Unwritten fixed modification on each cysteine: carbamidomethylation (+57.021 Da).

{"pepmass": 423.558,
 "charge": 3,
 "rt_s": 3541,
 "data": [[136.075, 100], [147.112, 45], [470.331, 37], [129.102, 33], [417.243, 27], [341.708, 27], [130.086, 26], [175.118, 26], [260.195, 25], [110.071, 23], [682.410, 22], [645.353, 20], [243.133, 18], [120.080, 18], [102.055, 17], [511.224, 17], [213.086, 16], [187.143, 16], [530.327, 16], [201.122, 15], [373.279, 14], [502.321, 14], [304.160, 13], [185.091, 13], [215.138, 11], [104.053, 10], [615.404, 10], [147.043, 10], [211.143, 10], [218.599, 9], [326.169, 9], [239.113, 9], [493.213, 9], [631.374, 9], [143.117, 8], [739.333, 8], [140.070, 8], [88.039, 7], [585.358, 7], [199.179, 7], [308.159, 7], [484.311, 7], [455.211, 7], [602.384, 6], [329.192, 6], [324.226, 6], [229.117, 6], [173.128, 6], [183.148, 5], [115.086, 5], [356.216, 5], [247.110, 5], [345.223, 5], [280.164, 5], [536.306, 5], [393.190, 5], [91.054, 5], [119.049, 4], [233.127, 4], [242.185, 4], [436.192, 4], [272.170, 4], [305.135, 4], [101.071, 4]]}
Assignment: HTQSGLDLLER
Conf.: almost certain
Not ruled out: none in contention
Modified residues: none | Monoisotopic mass: 1267.6521 Da | Share of listed intensity explained: 26% | Cleavages seen: 7 of 10 | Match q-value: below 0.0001 | Protein match: Thyroid hormone receptor interactor 10 (TRIP10, A0A671TZK2) | Organism: Sparus aurata | Observed mass: 1267.652 Da | Residues whose order the peaks leave open: H1-T2, Q3-G5
Assigned peaks: 88.039 imm D | 101.071 imm Q | 102.055 imm E | 110.071 imm H | 175.118 y1 | 218.599 b4-H2O++ | 239.113 b2 | 247.110 b5-H2O++ | 304.160 y2 | 356.216 internal LLE | 417.243 y3 | 436.192 b4-H2O | 493.213 b5-H2O | 511.224 b5 | 530.327 y4 | 645.353 y5 | 739.333 b7

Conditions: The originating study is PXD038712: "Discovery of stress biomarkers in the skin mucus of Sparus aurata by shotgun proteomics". The sample is from Sparus aurata. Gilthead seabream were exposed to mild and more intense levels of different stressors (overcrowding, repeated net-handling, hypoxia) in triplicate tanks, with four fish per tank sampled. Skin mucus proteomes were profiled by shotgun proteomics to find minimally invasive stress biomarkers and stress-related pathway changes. Sample conditions: material: skin mucus; treatment: hypoxia. The sample was digested using trypsin. MS instrument: Q Exactive.